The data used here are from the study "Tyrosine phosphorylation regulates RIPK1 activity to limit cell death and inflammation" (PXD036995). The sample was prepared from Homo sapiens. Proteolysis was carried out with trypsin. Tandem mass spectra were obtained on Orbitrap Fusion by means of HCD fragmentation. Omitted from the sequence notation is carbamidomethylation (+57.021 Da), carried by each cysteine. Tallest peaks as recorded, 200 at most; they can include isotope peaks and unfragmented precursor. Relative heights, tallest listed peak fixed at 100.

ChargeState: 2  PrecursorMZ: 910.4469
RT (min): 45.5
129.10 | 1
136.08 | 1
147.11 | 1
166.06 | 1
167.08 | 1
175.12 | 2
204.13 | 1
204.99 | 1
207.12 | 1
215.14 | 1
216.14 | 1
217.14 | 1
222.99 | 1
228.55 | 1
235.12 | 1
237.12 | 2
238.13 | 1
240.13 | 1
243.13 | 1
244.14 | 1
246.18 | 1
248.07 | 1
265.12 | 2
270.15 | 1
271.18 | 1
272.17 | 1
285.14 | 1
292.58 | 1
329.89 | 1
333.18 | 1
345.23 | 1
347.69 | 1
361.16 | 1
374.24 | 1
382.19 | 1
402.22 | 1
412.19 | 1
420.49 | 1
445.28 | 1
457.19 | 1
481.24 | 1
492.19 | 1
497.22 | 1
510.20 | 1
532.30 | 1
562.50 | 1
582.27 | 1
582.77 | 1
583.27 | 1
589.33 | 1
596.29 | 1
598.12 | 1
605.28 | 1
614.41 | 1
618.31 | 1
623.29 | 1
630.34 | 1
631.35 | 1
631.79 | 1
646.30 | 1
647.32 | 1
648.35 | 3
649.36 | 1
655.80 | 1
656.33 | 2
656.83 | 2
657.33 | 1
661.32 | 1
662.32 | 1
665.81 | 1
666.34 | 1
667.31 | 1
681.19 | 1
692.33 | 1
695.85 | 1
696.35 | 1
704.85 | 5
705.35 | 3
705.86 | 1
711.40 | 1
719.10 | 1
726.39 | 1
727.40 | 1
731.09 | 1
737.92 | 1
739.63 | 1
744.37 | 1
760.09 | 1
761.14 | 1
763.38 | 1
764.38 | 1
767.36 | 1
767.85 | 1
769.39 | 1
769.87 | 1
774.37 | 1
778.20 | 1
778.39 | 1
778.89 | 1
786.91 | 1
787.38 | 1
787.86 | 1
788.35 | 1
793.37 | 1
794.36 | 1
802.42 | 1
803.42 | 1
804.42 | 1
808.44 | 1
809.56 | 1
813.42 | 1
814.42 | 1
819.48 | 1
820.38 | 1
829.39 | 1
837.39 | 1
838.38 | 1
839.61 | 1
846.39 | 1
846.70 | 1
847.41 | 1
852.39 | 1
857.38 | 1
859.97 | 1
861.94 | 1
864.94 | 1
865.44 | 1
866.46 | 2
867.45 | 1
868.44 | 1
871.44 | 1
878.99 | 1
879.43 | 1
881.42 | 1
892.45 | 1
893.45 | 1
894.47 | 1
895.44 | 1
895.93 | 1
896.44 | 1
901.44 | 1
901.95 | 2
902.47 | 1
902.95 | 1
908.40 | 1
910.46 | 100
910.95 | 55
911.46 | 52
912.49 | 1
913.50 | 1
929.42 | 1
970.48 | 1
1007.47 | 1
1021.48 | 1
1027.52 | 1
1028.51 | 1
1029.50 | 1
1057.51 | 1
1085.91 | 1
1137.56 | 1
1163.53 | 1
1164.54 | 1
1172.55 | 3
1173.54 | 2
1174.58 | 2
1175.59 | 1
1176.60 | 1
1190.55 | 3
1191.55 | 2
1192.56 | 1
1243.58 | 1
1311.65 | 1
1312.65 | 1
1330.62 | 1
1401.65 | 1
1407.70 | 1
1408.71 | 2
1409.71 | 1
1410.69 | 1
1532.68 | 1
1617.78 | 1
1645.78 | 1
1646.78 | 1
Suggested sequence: SCILRPGGSEDASAMLR
Confidence: confident
Modifications: only the fixed ones
Monoisotopic mass: 1818.8717 Da
Bonds covered: 10 of 16
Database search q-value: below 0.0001
From protein: Thimet oligopeptidase (THOP1, P52888)
Position in protein: 643-659
Protein's organism: Homo sapiens
Residues the ladder does not order: S1-C2, L4-R5, P6-E10
Annotated peaks: 175.12 y1+, 248.07 b2+, 271.18 y2-NH3+, 361.16 b3+, 402.22 y3-NH3+, 630.34 b5+, 631.35 b5+ 13C, 648.35 y6+, 649.36 y6+ 13C, 665.81 b13++, 692.33 b14-H2O++, 763.38 y7+, 764.38 y7+ 13C, 786.91 y15++, 901.44 precursor-H2O++, 1057.51 b10+, 1172.55 b11+, 1173.54 b11+ 13C, 1190.55 y12+, 1191.55 y12+ 13C, 1192.56 y12+ 13C2, 1243.58 b12+, 1330.62 b13+, 1401.65 b14+, 1532.68 b15+, 1617.78 a16+, 1645.78 b16+, 1646.78 b16+ 13C